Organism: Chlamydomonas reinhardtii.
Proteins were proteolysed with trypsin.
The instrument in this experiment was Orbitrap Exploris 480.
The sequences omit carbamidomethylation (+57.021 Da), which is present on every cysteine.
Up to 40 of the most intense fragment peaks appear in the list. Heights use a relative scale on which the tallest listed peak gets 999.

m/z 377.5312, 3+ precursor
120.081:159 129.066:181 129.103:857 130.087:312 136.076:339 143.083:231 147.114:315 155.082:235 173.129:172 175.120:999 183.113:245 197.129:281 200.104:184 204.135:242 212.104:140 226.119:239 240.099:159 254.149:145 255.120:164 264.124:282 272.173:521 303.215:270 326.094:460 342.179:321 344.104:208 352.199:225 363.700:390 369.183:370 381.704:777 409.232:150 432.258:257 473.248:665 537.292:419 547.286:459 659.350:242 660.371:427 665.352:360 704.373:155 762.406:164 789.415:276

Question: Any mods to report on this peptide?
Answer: No, none to report.

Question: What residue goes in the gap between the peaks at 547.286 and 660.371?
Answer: The two peaks differ by 113.085; this matches leucine or isoleucine (L/I), residue mass 113.084.

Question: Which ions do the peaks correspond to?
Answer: y1 175.12; b2 200.10; y2 303.22; b4 342.18; y3 432.26; y4 547.29; y5 660.37; y6 789.42

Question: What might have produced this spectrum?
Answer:
  AQAAEIDEKR: almost certain

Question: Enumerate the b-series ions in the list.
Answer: b2 and b4.

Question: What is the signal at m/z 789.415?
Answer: The signal at m/z 789.415 is annotated y6: the last 6 residues (EIDEKR), charge 1+.

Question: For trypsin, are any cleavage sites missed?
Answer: 1 found, after K9.